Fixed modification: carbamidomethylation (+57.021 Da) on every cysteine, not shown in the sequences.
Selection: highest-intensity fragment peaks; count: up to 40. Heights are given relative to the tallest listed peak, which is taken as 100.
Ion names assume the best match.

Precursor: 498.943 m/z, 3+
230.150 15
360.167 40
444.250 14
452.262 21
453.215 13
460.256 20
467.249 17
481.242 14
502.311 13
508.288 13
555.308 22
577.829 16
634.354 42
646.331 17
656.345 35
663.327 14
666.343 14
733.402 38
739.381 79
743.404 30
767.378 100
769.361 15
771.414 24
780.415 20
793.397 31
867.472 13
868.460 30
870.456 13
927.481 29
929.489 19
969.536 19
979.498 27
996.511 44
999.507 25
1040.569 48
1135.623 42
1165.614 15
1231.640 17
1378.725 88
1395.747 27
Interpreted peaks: 360.167 (y3), 634.354 (y11^2+), 733.402 (y6), 870.456 (y7), 927.481 (y8), 1040.569 (y9), 1378.725 (y12-NH3), 1395.747 (y12)
Best candidate: VQNLLGHFLIHGF
Estimated confidence: near certain, 99%
Chemical formula: C72H107N19O16
Matched intensity: 29%
Bonds covered: 7 of 12
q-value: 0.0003
Protein's organism: Mus musculus
Peptide ends: one end was not made by the enzyme
Residues the ladder does not order: N3-L4, F8-I10, H11-F13

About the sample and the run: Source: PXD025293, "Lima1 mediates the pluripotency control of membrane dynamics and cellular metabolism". The analysed material came from Mus musculus. The study examines the role of Lima1 in mouse embryos and pluripotent stem cells, including its control by the naive pluripotency circuit and its function in membrane blebbing and mitochondrial energetics. This proteomics dataset identifies potential Lima1 interactors by proximity-dependent biotinylation followed by enrichment of biotinylated peptides. Conditions of this sample: treatment: proximity-dependent biotinylation of Lima1 interactors; extract: anti-biotin antibody enrichment of biotinylated peptides. Digest: trypsin. Instrument = timsTOF Pro. Where isotope peaks gave a fragment's charge, it was converted to its singly charged m/z.